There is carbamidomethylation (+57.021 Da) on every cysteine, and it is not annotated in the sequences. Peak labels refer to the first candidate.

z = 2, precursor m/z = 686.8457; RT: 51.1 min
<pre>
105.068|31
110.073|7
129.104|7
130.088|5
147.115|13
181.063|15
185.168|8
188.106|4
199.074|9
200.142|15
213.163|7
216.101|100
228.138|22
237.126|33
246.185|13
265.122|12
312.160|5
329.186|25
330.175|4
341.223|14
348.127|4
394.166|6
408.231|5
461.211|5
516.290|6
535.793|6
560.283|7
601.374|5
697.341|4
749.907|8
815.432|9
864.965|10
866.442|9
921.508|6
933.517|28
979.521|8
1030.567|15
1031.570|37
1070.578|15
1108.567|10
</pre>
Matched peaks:
| m/z | ion |
|---|---|
| 147.115 | y1 +K |
| 408.231 | y4 +GGF |
| 866.442 | y8 |
| 979.521 | y9 +L |
| 1108.567 | y10 +E |
| 265.122 | b2 +TY |
| 394.166 | b3 +E |
| 129.104 | y1-H2O |
| 130.088 | y1-NH3 |
| 237.126 | a2 |
Plausible peptides:
* TYELEDTIGGFK: good
PTMs: none
Molecular formula: C62H93N13O22
Share of listed intensity explained: 20%
Cleavages seen: 5 of 11
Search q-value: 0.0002
Protein: 16S rRNA (Guanine(966)-N(2))-methyltransferase RsmD (rsmD, A0A1D2KPV4)
Residues: 154-165
Observed mass: 1371.677 Da
Residues the ladder does not order: T1-Y2, E5-I8, G9-F11

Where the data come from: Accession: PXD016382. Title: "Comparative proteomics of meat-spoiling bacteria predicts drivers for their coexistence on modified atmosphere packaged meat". The sample: material: bacterial cells; medium: meat simulation medium; time: exponential growth phase. The peptides result from digestion with trypsin. The instrument was Q Exactive HF-X, and the fragmentation method was HCD.